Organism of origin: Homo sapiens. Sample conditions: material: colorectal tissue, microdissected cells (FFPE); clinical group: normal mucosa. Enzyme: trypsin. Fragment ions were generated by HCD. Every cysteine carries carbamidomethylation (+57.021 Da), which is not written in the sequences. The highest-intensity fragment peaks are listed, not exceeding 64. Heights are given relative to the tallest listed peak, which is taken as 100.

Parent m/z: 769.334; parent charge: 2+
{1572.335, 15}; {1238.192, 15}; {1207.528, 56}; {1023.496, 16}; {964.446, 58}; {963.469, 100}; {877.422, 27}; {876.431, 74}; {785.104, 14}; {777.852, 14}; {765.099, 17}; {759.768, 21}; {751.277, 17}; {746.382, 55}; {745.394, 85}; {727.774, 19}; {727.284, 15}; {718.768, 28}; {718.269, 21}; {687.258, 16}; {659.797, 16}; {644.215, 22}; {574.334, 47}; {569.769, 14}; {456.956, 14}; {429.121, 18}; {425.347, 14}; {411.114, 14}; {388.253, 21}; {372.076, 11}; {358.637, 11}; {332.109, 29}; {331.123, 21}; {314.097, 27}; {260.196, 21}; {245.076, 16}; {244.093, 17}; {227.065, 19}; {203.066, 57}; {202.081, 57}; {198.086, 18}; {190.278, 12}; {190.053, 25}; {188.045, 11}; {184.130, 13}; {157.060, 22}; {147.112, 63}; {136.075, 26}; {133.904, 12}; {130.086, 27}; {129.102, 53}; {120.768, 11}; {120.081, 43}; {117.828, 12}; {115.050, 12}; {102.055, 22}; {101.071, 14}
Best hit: SN[+0.9840]EDQSMGNWQIK (35%) / SNEDQSMGN[+0.9840]WQIK (30%) / SNEDQ[+0.9840]SMGNWQIK (30%)
The peaks do not settle the modification site.
Protein match: Prelamin-A/C (LMNA, P02545)
Location: 458-470
Protein's organism: Homo sapiens
Annotation (top candidate): 101.071 immonium Q, 102.055 immonium E, 129.102 y1-H2O, 130.086 y1-NH3, 147.112 y1, 203.066 b2, 260.196 y2, 314.097 b3-H2O, 331.123 internal-DQS, 332.109 b3, 388.253 y3, 429.121 b4-H2O, 574.334 y4, 644.215 b6-H2O, 745.394 y6, 876.431 y7, 963.469 y8